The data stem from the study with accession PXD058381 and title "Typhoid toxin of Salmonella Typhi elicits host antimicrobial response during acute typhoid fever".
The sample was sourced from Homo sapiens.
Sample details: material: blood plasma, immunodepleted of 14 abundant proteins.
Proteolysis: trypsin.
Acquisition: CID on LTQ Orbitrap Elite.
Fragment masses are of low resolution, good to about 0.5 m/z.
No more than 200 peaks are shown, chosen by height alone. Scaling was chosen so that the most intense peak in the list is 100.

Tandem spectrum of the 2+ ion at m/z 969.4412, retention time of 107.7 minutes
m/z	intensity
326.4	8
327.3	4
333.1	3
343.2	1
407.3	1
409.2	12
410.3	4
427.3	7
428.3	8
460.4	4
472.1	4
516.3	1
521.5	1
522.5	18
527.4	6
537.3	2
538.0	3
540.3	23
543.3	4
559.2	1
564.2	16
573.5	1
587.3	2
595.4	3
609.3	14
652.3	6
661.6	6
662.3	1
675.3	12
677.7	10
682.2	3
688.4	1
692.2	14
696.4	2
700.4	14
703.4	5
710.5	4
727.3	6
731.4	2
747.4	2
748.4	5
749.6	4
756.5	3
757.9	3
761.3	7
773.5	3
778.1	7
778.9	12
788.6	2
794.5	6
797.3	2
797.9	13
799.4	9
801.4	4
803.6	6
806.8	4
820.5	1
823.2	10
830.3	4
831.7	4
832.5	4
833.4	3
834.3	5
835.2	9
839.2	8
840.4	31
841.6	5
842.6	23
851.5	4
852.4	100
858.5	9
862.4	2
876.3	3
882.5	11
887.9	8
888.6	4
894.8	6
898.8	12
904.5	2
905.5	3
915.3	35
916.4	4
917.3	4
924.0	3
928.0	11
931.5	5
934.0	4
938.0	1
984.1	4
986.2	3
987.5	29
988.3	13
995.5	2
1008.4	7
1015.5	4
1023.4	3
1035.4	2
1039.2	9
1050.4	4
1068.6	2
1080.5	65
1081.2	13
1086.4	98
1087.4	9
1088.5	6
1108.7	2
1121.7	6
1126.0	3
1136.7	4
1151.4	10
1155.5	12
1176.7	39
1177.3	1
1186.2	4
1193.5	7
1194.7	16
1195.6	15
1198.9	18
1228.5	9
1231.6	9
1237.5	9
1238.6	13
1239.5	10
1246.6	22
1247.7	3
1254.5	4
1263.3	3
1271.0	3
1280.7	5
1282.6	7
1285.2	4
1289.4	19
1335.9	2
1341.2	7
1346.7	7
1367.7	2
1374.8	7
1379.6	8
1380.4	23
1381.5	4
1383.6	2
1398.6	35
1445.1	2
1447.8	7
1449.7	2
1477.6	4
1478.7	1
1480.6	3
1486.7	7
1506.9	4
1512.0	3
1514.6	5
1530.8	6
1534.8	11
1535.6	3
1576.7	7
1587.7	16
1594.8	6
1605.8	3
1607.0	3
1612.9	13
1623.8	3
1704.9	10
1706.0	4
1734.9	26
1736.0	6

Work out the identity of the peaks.
333.1: y3, 564.2: y5, 692.2: y6, 852.4: y7, 1080.5: y9, 1151.4: y10, 1238.6: y11, 1398.6: y12, 842.6: y15 2+, 427.3: b4, 540.3: b5, 700.4: b6, 858.5: b8, 987.5: b9, 1086.4: b10, 1246.6: b11, 1374.8: b12, 1534.8: b13, 1605.8: b14, 1734.9: b15, 675.3: y6-NH3, 834.3: y7-H2O, 835.2: y7-NH3, 797.9: y14-H2O 2+, 409.2: b4-H2O, 522.5: b5-H2O, 840.4: b8-H2O, 1068.6: b10-H2O, 1587.7: b14-H2O, 1087.4: b10 13C, 1239.5: y11 13C, 1247.7: b11 13C, 1535.6: b13 13C, 1607.0: b14 13C, 1736.0: b15 13C

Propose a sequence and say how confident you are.
1. [Formyl]-LLATLC[Carbamidomethyl]SAEVC[Carbamidomethyl]QC[Carbamidomethyl]AEGK (confidence 90%)